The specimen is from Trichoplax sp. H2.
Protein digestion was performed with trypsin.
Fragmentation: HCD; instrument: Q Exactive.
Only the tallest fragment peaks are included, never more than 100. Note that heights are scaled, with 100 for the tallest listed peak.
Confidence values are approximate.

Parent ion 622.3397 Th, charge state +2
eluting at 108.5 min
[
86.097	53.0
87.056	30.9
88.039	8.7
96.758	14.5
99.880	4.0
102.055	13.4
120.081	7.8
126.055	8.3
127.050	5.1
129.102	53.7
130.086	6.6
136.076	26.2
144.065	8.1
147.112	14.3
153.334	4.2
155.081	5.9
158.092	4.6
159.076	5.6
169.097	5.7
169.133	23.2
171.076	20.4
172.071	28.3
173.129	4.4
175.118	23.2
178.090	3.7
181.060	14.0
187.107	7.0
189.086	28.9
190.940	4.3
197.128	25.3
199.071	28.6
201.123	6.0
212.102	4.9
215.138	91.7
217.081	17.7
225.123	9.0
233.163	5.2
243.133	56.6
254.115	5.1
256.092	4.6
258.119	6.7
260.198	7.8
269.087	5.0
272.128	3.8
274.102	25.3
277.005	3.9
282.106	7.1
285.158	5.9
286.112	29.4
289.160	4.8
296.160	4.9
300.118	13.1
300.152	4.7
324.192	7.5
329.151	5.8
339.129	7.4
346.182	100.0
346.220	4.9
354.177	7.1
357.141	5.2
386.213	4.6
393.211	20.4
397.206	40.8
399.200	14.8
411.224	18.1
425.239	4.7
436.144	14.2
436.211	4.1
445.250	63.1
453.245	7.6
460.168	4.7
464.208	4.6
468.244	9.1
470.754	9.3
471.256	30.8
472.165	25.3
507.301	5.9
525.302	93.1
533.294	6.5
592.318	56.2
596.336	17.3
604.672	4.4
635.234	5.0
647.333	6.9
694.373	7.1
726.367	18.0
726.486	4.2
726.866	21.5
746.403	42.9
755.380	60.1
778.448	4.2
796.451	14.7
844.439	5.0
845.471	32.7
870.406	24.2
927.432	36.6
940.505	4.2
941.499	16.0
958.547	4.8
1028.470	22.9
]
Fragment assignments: 147.11: y1 +K | 260.20: y2 +I | 533.29: y5 +GSE | 647.33: y6 +N | 746.40: y7 +V | 845.47: y8 +V | 958.55: y9 +L | 172.07: b2 +NG | 286.11: b3 +N | 399.20: b4 +L | 129.10: y1-H2O | 130.09: y1-NH3 | 269.09: b3-NH3 | 87.06: a1 | 258.12: a3 | 86.10: immonium L/I | 102.06: immonium E
ID: NGNLVVNGSEIK (0.90)
Molecular formula: C52H90N16O19; Theoretical neutral mass: 1242.6568 Da; From protein: Glyceraldehyde-3-phosphate dehydrogenase (TRIADDRAFT_64020, B3RZS0)
Looks chimeric with: ESTGDYFVGNR/2 at m/z 622.78, with 175.12: y1 | 217.08: b2 | 289.16: y2 | 346.18: y3 | 445.25: y4 | 592.32: y5 | 755.38: y6 | 870.41: y7 | 927.43: y8 | 1028.47: y9